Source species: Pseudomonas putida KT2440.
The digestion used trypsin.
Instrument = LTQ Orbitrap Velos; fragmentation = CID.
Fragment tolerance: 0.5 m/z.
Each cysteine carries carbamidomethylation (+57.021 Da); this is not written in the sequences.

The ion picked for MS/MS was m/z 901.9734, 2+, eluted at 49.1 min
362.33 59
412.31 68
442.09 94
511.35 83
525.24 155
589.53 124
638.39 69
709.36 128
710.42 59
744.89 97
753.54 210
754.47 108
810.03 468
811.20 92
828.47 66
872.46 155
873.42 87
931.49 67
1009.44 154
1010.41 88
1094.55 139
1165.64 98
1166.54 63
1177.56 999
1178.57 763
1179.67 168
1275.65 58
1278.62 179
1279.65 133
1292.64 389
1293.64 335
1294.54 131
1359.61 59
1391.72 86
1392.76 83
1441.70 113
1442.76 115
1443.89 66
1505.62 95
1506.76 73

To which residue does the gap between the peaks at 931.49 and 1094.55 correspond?
The spacing of 163.06 matches tyrosine (Y), whose residue mass is 163.06.

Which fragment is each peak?
  362.33 y3
  412.31 b4
  511.35 b5
  525.24 y4
  589.53 y10^2
  638.39 y5
  709.36 y6
  710.42 y6+i
  753.54 y13^2
  810.03 y14^2
  872.46 y7
  873.42 y7+i
  931.49 b9
  1009.44 y8
  1010.41 y8+i
  1094.55 b10
  1165.64 b11
  1166.54 b11+i
  1177.56 y10
  1178.57 y10+i
  1275.65 y11-17
  1278.62 b12
  1279.65 b12+i
  1292.64 y11
  1293.64 y11+i
  1391.72 y12
  1392.76 y12+i
  1441.70 b13
  1442.76 b13+i
  1505.62 y13
  1506.76 y13+i

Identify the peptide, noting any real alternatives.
{"AIINVDPAHYAIYSQK": "secure, 99%"}

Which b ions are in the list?
b4, b5, b9, b10, b11, b12 and b13.

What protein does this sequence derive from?
serine-type D-Ala-D-Ala carboxypeptidase (dacA, Q88DM2), residues 185 to 200.